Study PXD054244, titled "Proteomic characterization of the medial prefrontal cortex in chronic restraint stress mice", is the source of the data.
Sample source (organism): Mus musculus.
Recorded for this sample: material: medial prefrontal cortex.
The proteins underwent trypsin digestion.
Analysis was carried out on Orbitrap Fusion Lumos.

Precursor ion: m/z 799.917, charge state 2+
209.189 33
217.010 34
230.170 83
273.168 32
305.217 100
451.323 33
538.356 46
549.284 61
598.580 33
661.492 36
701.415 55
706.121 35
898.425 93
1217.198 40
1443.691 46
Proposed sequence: (tmtpro)-EDSFDYSK(tmtpro) [0.99]
Mods: a TMTpro tag on the N-terminus and a TMTpro tag on K8; Formula: C59[13C]14H109N11[15N]4O24; Theoretical neutral mass: 1597.8121 Da; Intensity explained: 51%; Bond coverage: 4 of 7; Protein match: Tight junction protein 2 (Tjp2, Q9Z0U1); Protein's organism: Mus musculus; Residues the ladder does not order: E1-D2, S3-D5
Fragment matches: intact tag 305.217, y1 451.323, y2 538.356, b2 549.284, y3 701.415, b5 898.425